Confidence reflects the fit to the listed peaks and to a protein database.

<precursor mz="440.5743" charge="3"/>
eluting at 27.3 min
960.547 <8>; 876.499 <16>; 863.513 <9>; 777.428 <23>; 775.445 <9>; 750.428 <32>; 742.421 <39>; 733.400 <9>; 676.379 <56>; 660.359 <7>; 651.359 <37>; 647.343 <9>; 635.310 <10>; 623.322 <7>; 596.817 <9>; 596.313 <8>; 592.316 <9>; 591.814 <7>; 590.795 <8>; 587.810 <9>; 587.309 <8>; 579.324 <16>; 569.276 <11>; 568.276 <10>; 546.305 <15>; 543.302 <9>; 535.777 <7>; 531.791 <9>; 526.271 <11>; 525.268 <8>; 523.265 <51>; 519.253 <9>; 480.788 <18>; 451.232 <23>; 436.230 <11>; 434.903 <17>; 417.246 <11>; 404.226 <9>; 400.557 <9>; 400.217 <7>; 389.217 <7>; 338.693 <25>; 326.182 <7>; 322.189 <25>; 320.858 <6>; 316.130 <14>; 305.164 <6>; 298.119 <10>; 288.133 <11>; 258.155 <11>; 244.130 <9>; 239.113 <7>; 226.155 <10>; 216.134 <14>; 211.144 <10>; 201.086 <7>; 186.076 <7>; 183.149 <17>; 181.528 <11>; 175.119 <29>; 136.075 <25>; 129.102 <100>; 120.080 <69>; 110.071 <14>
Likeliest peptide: KEWVTPKEFR (99%)
Formula: C62H94N16O16
Monoisotopic mass: 1318.7034 Da
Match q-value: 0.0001
Taxon: Homo sapiens
Observed mass: 1318.701 Da
Identified fragments:
960.547 <8> "?"; 876.499 <16> "y7"; 863.513 <9> "?"; 777.428 <23> "y6"; 775.445 <9> "?"; 750.428 <32> "?"; 742.421 <39> "?"; 733.400 <9> "?"; 676.379 <56> "y5"; 660.359 <7> "precursor^2"; 651.359 <37> "?"; 647.343 <9> "?"; 635.310 <10> "?"; 623.322 <7> "?"; 596.817 <9> "y9^2 M+1"; 596.313 <8> "y9^2"; 592.316 <9> "?"; 591.814 <7> "?"; 590.795 <8> "?"; 587.810 <9> "y9-H2O^2 M+1"; 587.309 <8> "y9-H2O^2"; 579.324 <16> "y4"; 569.276 <11> "?"; 568.276 <10> "?"; 546.305 <15> "?"; 543.302 <9> "?"; 535.777 <7> "?"; 531.791 <9> "y8^2"; 526.271 <11> "b4-NH3"; 525.268 <8> "?"; 523.265 <51> "?"; 519.253 <9> "?"; 480.788 <18> "?"; 451.232 <23> "y3"; 436.230 <11> "?"; 434.903 <17> "precursor-NH3^3"; 417.246 <11> "?"; 404.226 <9> "?"; 400.557 <9> "?"; 400.217 <7> "?"; 389.217 <7> "y6^2"; 338.693 <25> "y5^2"; 326.182 <7> "?"; 322.189 <25> "y2"; 320.858 <6> "?"; 316.130 <14> "?"; 305.164 <6> "y2-NH3"; 298.119 <10> "?"; 288.133 <11> "?"; 258.155 <11> "?"; 244.130 <9> "?"; 239.113 <7> "?"; 226.155 <10> "?"; 216.134 <14> "?"; 211.144 <10> "?"; 201.086 <7> "?"; 186.076 <7> "?"; 183.149 <17> "?"; 181.528 <11> "?"; 175.119 <29> "y1"; 136.075 <25> "?"; 129.102 <100> "?"; 120.080 <69> "F immonium"; 110.071 <14> "?"

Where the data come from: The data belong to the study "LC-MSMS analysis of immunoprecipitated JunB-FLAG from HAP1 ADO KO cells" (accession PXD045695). organism=Homo sapiens. Protease for the digest: trypsin. The spectra come from Orbitrap Eclipse, and fragmentation was by HCD.